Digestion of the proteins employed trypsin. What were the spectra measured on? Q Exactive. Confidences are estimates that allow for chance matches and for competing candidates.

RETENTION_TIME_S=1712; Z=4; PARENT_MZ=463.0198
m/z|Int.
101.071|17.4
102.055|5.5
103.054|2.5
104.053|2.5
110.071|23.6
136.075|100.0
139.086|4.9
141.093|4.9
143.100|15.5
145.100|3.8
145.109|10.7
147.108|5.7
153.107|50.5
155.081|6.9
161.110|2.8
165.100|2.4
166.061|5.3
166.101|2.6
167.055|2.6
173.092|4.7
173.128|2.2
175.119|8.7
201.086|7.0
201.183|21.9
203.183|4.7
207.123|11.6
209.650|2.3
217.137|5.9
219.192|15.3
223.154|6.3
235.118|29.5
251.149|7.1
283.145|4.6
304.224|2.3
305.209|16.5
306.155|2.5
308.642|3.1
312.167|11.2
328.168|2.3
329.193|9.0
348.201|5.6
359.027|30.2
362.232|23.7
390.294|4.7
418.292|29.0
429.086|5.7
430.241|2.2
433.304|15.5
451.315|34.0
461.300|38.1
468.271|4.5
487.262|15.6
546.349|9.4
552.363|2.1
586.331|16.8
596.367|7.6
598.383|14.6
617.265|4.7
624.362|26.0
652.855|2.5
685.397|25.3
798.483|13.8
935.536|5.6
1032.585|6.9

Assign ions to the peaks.
175.119 y1
329.193 y3
165.100 y3++
430.241 y4
487.262 y5
586.331 y6
685.397 y7
798.483 y8
935.536 y9
468.271 y9++
1032.585 y10
418.292 b1
546.349 b2
312.167 y3-NH3
390.294 a1
306.155 APH internal
348.201 PHI internal
101.071 imm Q
102.055 imm E
110.071 imm H

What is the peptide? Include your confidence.
(itraq8)-LQAEAPHIVVGTPGR
P(correct): 0.99

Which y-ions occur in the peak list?
y1, y3, y4, y5, y6, y7, y8, y9 and y10.

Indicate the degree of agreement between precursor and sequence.
Against the calculated m/z of 463.0204, the error is -1.3 ppm.

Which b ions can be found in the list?
b1 and b2.